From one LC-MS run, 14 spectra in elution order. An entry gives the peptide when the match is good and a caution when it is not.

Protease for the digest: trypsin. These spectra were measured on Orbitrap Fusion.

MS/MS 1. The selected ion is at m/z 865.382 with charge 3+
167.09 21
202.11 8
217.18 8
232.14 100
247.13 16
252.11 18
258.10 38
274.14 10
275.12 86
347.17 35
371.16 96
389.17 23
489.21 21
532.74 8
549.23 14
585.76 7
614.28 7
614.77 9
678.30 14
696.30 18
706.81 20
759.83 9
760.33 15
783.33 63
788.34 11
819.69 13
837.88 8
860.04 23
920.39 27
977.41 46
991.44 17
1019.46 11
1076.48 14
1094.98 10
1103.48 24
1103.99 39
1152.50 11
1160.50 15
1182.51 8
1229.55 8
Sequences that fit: {"HHNPQHQQYANYVH(cam)SFSDDGR": "fair", "HHNPQH(cam)QQYANYVHSFSDDGR": "speculative"}
The doubt is over which residue is modified.
Ion assignments under the best match:
y2 232.14
a2 247.13
internal-HN 252.11
b2 275.12
y3 347.17
b3-H2O 371.16
b3 389.17
y8(2+) 489.21
y5 549.23
b9(2+) 585.76
b5 614.28
b11(2+) 678.30
y6 696.30
b12(2+) 759.83
b12(2+) isotope 760.33
y7 783.33
y20(3+) 819.69
y8 977.41
y9 1076.48
y18-NH3(2+) 1094.98
y18(2+) 1103.48
y18(2+) isotope 1103.99
b9-H2O 1152.50
y19(2+) 1160.50

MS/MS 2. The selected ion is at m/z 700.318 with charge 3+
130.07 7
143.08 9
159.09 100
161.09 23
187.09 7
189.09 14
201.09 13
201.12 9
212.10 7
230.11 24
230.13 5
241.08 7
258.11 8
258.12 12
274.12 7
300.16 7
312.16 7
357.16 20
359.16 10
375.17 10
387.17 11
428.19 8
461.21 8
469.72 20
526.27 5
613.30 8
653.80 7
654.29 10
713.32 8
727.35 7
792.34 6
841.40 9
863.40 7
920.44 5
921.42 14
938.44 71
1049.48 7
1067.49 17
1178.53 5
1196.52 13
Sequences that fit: no reliable match

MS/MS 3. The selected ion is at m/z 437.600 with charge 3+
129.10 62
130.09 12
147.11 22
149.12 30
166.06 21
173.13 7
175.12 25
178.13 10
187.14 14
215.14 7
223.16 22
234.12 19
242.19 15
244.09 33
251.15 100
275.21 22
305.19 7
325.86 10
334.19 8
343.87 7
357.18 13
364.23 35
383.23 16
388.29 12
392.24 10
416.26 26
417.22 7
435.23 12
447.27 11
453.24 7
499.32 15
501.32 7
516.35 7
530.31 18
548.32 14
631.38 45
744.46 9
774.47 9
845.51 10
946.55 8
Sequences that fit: {"LHITTIDQLKK with an M+1 precursor": "firm"}
Modified residues: none; Elemental formula: C59H104N16O17
Ion assignments:
y1-H2O 129.10
y1-NH3 130.09
y1 147.11
internal-IT-CO 187.14
internal-IT 215.14
a2 223.16
internal-LK 242.19
internal-DQ 244.09
b2 251.15
y2 275.21
internal-IDQ 357.18
b3 364.23
y3 388.29
b4-H2O 447.27
internal-HITT 453.24
y4-NH3 499.32
y4 516.35
b5-H2O 548.32
y5 631.38
y6 744.46
y7 845.51
y8 946.55

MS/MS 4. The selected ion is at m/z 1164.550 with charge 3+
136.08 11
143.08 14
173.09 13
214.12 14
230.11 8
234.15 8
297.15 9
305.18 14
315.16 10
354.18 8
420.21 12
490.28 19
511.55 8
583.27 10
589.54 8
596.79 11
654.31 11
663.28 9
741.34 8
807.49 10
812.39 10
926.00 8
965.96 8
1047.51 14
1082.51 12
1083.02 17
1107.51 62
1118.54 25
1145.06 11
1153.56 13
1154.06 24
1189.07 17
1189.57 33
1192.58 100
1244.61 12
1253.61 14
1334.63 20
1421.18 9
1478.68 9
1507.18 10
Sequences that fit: {"AAATGYDTAYQAAAATQ(deam)AAHAHAHAAAAAASAYDASK with an M+2 precursor": "tentative", "AAATGYDTAYQAAAATQAAHAHAHAAAAAASAYDASK with an M+3 precursor": "tentative"}
The extra dalton could be deamidation or an isotope peak.
Ion assignments under the best match:
immonium Y 136.08
b2 143.08
b3 214.12
internal-ATG 230.11
y2 234.15
b4-H2O 297.15
y3 305.18
b4 315.16
b5-H2O 354.18
y4 420.21
y5 583.27
y6 654.31
y7 741.34
y8 812.39
y23(2+) 1082.51
y23(2+) isotope 1083.02
y25-NH3(2+) 1145.06
y25(2+) 1153.56
y25(2+) isotope 1154.06
y26(2+) 1189.07
y26(2+) isotope 1189.57
y27-NH3(2+) 1244.61
y28(2+) 1334.63

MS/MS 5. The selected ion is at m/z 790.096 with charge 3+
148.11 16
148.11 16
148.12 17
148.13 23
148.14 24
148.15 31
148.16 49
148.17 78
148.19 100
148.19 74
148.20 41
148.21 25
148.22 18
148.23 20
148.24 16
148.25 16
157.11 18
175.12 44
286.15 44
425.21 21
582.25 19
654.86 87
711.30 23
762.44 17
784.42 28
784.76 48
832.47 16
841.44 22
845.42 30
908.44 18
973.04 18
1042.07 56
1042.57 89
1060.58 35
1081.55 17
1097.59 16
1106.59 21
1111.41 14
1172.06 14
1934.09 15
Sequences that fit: {"REPPPAALVEPIPRP(ox)PPESFR": "speculative", "REPPPAALVEPIPRPP(ox)PESFR": "speculative", "REPPPAALVEPIPRPPP(ox)ESFR": "speculative"}
The doubt is over which residue is modified.
Ion assignments under the best match:
y1-H2O 157.11
y1 175.12
b2 286.15
y11(2+) 654.86
b14(2+) 762.44
precursor-NH3(3+) 784.42
precursor-NH3(3+) isotope 784.76
b8 832.47
y7 845.42
y19(2+) 1042.07
b10-H2O 1042.57
b10 1060.58
y9-NH3 1081.55
b20(2+) 1097.59
y20(2+) 1106.59

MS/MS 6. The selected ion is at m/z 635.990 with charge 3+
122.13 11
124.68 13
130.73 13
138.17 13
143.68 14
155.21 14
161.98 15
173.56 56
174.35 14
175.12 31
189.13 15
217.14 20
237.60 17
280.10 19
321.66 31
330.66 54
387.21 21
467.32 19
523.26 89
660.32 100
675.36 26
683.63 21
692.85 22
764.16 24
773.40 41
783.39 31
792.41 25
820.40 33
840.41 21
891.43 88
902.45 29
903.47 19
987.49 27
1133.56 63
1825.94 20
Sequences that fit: {"YRDNLSAALEIHSFNR": "good"}
Modified residues: none; Elemental formula: C83H128N26O26; Peptide ends: one end was not made by the enzyme
Ion assignments:
y1 175.12
y5-H2O(2+) 321.66
y5(2+) 330.66
y6(2+) 387.21
y4 523.26
y5 660.32
y6 773.40
b7 820.40
b8 891.43
y7 902.45
b9-NH3 987.49
b10 1133.56

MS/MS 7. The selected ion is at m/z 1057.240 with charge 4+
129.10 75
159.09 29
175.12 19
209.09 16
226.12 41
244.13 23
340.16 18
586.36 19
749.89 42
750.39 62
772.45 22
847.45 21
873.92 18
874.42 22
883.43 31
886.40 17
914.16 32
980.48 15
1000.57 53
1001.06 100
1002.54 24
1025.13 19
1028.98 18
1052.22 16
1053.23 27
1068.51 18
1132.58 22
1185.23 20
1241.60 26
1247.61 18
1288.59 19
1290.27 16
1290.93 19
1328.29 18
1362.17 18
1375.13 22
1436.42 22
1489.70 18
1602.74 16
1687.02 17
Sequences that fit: {"DKNGC(cam)VYWLQVDHEANLC(cam)LYKEDQDEETWQLVAR with an M+1 precursor": "tentative"}
Ion assignments:
immonium W 159.09
y1 175.12
b2-H2O 226.12
b2 244.13
b3-H2O 340.16
y5 586.36
y6 772.45
y14(2+) 873.92
y14(2+) isotope 874.42
y8 1002.54
y12 1489.70

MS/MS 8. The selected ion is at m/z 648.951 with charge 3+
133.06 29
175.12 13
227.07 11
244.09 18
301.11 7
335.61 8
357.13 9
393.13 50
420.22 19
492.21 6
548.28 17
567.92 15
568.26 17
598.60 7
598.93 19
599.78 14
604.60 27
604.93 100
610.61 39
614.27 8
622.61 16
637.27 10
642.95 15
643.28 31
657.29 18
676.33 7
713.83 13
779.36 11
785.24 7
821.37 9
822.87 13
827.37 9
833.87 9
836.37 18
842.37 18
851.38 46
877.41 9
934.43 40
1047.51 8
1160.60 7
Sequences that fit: {"DQGSMLDLIGGGSQQSASR with a calcium ion in place of two protons (+37.947 Da) (unlocalised)": "good"}
Ion assignments:
y1 175.12
b2-NH3 227.07
b2 244.09
b3 301.11
y4 420.22
y5 548.28
y17(3+) 567.92
y17(3+) isotope 568.26
y18(3+) 610.61
precursor-H2O(3+) 642.95
precursor-NH3(3+) 643.28
y13(2+) 657.29
y6 676.33
y14(2+) 713.83
y15(2+) 779.36
b7 785.24
y16(2+) 822.87
y17-H2O(2+) 842.37
y17(2+) 851.38
y9 877.41
y10 934.43
y11 1047.51
y12 1160.60

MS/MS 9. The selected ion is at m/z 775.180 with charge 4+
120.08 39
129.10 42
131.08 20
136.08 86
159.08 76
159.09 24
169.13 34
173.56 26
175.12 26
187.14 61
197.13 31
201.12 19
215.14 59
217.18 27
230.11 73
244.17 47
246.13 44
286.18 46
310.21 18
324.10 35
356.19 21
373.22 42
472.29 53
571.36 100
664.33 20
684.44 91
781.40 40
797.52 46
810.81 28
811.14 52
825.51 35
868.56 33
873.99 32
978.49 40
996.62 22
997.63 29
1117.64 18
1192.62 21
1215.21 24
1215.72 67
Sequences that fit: {"TGAYC(cam)IPVLEQVDPKKDAIQALIVVPTR with an M+3 precursor": "good"}
Modified residues: carbamidomethylation on C5; Elemental formula: C139H232N36O41S
Ion assignments:
a2 131.08
immonium Y 136.08
b2 159.08
internal-PV-CO 169.13
y1 175.12
internal-PV 197.13
b3 230.11
internal-IPV 310.21
internal-YC(cam) 324.10
y3-NH3 356.19
y3 373.22
y4 472.29
y5 571.36
y6 684.44
y7 797.52
y8 868.56
y9 996.62
y9 isotope 997.63
y22(2+) 1215.21
y22(2+) isotope 1215.72

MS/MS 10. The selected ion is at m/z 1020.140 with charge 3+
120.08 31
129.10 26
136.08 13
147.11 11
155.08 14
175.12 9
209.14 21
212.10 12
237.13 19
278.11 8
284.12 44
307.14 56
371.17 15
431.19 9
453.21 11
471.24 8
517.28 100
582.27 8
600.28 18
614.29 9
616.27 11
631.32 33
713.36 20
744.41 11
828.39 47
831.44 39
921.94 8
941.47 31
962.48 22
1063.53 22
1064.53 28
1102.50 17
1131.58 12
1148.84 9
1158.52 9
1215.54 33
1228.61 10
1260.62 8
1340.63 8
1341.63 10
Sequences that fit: {"HVDTFLDLC(cam)GGPGEFANYTMSLNPLC(cam)K with an M+2 precursor": "firm"}
Modified residues: carbamidomethylation on C9 and carbamidomethylation on C26; Elemental formula: C134H202N34O42S3
Ion assignments:
immonium F 120.08
y1-H2O 129.10
immonium Y 136.08
y1 147.11
internal-GP 155.08
a2 209.14
internal-NP 212.10
b2 237.13
internal-NY 278.11
internal-PGE 284.12
y2 307.14
internal-PLC(cam) 371.17
internal-PGEF 431.19
b4 453.21
b8(2+) 471.24
y4 517.28
b5-H2O 582.27
b5 600.28
y5-NH3 614.29
internal-PGEFAN 616.27
y5 631.32
b6 713.36
y6 744.41
b7 828.39
y7 831.44
b8 941.47
y8 962.48
y9 1063.53
y9 isotope 1064.53
b10 1158.52
b11 1215.54
y11 1340.63
y11 isotope 1341.63

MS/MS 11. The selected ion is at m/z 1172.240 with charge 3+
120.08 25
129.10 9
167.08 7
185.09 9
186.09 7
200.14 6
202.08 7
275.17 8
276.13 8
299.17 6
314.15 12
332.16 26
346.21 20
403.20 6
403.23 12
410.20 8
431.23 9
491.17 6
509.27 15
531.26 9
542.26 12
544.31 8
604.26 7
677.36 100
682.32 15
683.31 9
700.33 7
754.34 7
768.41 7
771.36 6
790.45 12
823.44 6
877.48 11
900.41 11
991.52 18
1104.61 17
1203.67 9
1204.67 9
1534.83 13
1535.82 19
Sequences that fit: {"ELGQSNAAESLSSDSN(deam)IFQPSFVLNSLPAYAQK with an M+1 precursor": "fair", "ELGQSNAAESLSSDSNIFQ(deam)PSFVLNSLPAYAQK with an M+1 precursor": "speculative", "ELGQSNAAESLSSDSNIFQPSFVLNSLPAYAQK with an M+2 precursor": "speculative"}
The extra dalton could be deamidation or an isotope peak.
Ion assignments under the best match:
immonium F 120.08
y1-H2O 129.10
internal-PS-H2O 167.08
internal-PS 185.09
internal-GQ 186.09
internal-SN 202.08
y2 275.17
internal-FQ 276.13
internal-LGQ 299.17
internal-PSF-H2O 314.15
internal-PSF 332.16
y3 346.21
internal-PAYA 403.20
b4-H2O 410.20
internal-PSFV 431.23
y4 509.27
internal-PAYAQ 531.26
internal-PSFVL 544.31
y6 677.36
b7-H2O 682.32
b7 700.33
b8-NH3 754.34
b8 771.36
y7 790.45
y15-NH3(2+) 823.44
y8 877.48
b9 900.41
y9 991.52
y10 1104.61
y11 1203.67
y11 isotope 1204.67
y14 1534.83

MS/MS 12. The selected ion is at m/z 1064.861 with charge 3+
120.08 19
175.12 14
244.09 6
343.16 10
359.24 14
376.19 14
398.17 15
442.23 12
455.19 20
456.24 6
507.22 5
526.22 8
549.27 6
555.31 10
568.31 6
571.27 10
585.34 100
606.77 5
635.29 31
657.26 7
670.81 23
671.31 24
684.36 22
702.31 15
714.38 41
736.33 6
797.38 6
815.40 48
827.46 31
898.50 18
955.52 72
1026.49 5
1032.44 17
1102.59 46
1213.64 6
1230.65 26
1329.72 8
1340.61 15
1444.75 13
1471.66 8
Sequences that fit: {"IPSSAVEMPGGAEGAMFLDVQFGALEPEALR with an M+3 precursor": "firm"}
Modified residues: none; Elemental formula: C141H221N35O45S2
Ion assignments:
immonium F 120.08
y1 175.12
internal-DVQ 343.16
y3 359.24
internal-FLD 376.19
internal-PSSAV 442.23
b5 456.24
internal-MFLD 507.22
b6 555.31
y5-NH3 568.31
internal-PSSAVE 571.27
y5 585.34
b7 684.36
y6 714.38
b8-H2O 797.38
b8 815.40
y7 827.46
y8 898.50
y9 955.52
b11 1026.49
y10 1102.59
y11 1230.65
y12 1329.72
y13 1444.75

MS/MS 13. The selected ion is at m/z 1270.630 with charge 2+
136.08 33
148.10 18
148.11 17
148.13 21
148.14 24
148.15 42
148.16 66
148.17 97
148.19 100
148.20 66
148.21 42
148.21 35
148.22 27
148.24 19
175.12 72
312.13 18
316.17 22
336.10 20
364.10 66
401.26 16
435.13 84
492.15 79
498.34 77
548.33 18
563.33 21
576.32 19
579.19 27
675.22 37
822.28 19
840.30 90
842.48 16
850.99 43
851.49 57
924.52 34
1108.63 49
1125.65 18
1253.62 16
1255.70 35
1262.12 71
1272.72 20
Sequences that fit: {"C(pyrocam)GYAGSNFPAFIFPSMVGRPIIR": "tentative"}
Ion assignments:
immonium Y 136.08
y1 175.12
internal-FPA 316.17
a3 336.10
b3 364.10
b4 435.13
b5 492.15
y4 498.34
internal-PAFIF 576.32
b6 579.19
b7-H2O 675.22
b8-H2O 822.28
b8 840.30
y15(2+) 850.99
y15(2+) isotope 851.49
y16(2+) 924.52
y10-NH3 1108.63
y10 1125.65
y11-NH3 1255.70
precursor-NH3(2+) 1262.12
y11 1272.72

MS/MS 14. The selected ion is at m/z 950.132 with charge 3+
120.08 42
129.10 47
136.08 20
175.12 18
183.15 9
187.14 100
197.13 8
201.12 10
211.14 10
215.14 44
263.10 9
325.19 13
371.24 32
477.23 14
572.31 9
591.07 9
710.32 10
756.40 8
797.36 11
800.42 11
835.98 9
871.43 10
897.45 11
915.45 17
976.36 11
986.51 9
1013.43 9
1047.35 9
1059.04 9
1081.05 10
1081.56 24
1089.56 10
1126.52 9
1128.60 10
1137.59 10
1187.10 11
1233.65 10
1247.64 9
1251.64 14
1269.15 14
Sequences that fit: {"TLFDLYNDRLPINFLDTSATS(ph)PVR": "fair", "TLFDLYNDRLPINFLDTSAT(ph)SPVR": "speculative"}
The doubt is over which residue is modified.
Ion assignments under the best match:
immonium F 120.08
immonium Y 136.08
y1 175.12
internal-LP-CO 183.15
a2 187.14
b2-H2O 197.13
internal-LP 211.14
b2 215.14
internal-FD 263.10
internal-PIN 325.19
y3 371.24
b4 477.23
b5-H2O 572.31
y6 710.32
y7 797.36
y8-H3PO4 800.42
y9-H3PO4 915.45
y9 1013.43
y19-H3PO4(2+) 1081.05
y19-H3PO4(2+) isotope 1081.56
y10 1126.52
y20-H3PO4(2+) 1137.59
b10 1251.64